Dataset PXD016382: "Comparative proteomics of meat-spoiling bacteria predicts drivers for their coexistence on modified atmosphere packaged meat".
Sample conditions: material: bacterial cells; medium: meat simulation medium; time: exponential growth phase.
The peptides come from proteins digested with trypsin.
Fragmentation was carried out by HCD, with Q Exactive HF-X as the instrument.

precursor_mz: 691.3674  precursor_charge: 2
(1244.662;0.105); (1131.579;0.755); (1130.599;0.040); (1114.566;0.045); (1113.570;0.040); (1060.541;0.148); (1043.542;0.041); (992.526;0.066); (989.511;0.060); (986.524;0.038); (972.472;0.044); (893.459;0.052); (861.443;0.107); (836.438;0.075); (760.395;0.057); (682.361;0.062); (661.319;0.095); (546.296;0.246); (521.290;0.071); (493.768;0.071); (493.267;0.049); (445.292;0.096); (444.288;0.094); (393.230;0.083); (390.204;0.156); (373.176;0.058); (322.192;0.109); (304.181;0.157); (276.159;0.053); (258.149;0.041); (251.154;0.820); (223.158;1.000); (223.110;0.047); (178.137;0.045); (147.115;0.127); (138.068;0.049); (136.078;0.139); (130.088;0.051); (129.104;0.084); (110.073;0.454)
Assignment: HIAAQTVDGVNEK
Estimated confidence: 0.99
Formula: C58H96N18O21 | Monoisotopic mass: 1380.6997 Da | Precursor mass error: +14.8 ppm | Explained intensity: 88% | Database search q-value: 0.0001 | Measured neutral mass: 1380.720 Da | Residues whose order the peaks leave open: none
Assignments: 147.115 = y(1), 276.159 = y(2), 390.204 = y(3), 546.296 = y(5), 661.319 = y(6), 760.395 = y(7), 861.443 = y(8), 989.511 = y(9), 1060.541 = y(10), 1131.579 = y(11), 1244.662 = y(12), 251.154 = b(2), 322.192 = b(3), 393.230 = b(4), 521.290 = b(5), 836.438 = b(8), 893.459 = b(9), 992.526 = b(10), 129.104 = y(1)-H2O, 130.088 = y(1)-NH3, 258.149 = y(2)-H2O, 373.176 = y(3)-NH3, 972.472 = y(9)-NH3, 1113.570 = y(11)-H2O, 304.181 = b(3)-H2O, 223.158 = a(2), 682.361 = prec-H2O 2+, 110.073 = immonium H, 1114.566 = y(11)-H2O M+1